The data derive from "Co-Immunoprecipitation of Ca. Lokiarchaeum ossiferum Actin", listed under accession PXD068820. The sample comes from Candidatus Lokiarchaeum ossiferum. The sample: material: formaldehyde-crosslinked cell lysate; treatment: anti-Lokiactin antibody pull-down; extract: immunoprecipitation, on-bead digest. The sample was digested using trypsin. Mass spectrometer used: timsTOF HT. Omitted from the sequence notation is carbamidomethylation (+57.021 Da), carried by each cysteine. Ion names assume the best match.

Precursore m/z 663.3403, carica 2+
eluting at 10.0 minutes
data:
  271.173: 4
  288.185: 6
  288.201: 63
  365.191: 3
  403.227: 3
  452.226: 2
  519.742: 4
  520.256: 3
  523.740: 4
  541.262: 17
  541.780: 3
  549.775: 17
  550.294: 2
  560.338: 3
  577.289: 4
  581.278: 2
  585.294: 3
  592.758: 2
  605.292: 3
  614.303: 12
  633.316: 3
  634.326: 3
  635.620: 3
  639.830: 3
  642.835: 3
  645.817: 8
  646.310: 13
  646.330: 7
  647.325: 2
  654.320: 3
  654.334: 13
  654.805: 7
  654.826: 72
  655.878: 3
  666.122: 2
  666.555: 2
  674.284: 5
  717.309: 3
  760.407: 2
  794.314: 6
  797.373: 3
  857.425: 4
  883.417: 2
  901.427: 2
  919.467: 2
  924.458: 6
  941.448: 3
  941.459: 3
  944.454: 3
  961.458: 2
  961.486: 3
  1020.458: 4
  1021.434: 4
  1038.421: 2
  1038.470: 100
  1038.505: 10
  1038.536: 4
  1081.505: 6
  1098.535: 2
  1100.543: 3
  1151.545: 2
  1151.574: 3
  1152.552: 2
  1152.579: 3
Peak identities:
m/z 1038.47: b9
m/z 654.83: prec-NH3++
m/z 288.20: y2
m/z 541.26: y9-NH3++
m/z 549.78: y9++
m/z 654.33: prec-H2O++
m/z 1081.51: y9-NH3
m/z 271.17: y2-NH3
m/z 1020.46: b9-H2O
m/z 857.43: y7-NH3
m/z 519.74: b9++
m/z 1021.43: b9-NH3
m/z 961.49: y8
m/z 944.45: y8-NH3
m/z 605.29: y10-NH3++
m/z 403.23: y3
m/z 365.19: b3
m/z 1152.55: b10 isotope
m/z 452.23: b4
m/z 1151.55: b10
m/z 1098.54: y9
m/z 760.41: y6
Likeliest peptide: VQHSNSNRDLR (0.98)
PTMs: none; Theoretical neutral mass: 1324.6596 Da; Matched intensity: 67%; Cleavages seen: 7 of 10; Neutral mass: 1324.666 Da; Residues whose order the peaks leave open: V1-Q2, S6-R8